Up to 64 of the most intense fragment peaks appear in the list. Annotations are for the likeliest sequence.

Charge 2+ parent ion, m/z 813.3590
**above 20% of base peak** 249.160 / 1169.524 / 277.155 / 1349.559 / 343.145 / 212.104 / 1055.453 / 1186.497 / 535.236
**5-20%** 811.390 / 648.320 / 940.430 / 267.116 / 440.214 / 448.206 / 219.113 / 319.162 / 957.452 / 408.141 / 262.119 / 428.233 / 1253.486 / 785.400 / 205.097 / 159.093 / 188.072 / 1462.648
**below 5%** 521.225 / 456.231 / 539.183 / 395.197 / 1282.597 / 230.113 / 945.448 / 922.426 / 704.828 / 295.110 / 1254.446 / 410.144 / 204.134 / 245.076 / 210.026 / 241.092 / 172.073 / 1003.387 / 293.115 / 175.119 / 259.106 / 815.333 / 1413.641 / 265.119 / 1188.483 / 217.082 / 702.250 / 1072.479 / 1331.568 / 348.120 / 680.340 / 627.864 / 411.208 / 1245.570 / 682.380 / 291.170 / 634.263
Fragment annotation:
  319.162 y3 +GDK
  448.206 y4 +E
  535.236 y5 +S
  648.320 y6 +L
  811.390 y7 +Y
  940.430 y8 +E
  1055.453 y9 +D
  1186.497 y10 +M
  1349.559 y11 +Y
  1462.648 y12 +L
  277.155 b2 +YL
  440.214 b3 +Y
  815.333 b6 +MDE
  922.426 y8-H2O
  249.160 a2
  217.082 internal SE
  245.076 internal DE
  265.119 internal EY-CO
  267.116 internal YM-CO
  293.115 internal EY
  295.110 internal YM
  408.141 internal DEY
  521.225 internal DEYL
  539.183 internal YMDE
Interpretation: YLYMDEYLSEGDK
Probability correct: 99%
Could also be: none
Calculated monoisotopic mass: 1624.6967 Da
Cleavages seen: 10 of 12
Order not shown by the fragments: G11-K13

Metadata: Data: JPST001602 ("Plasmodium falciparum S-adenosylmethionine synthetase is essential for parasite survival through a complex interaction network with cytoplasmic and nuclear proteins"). Sample details: organism: Plasmodium falciparum; strain: NF54; extract: streptavidin pull-down of biotinylated proteins; method: nanoLC-MS/MS Orbitrap Exploris 480 DDA positive mode. Digestion: trypsin. The fragments were produced by HCD.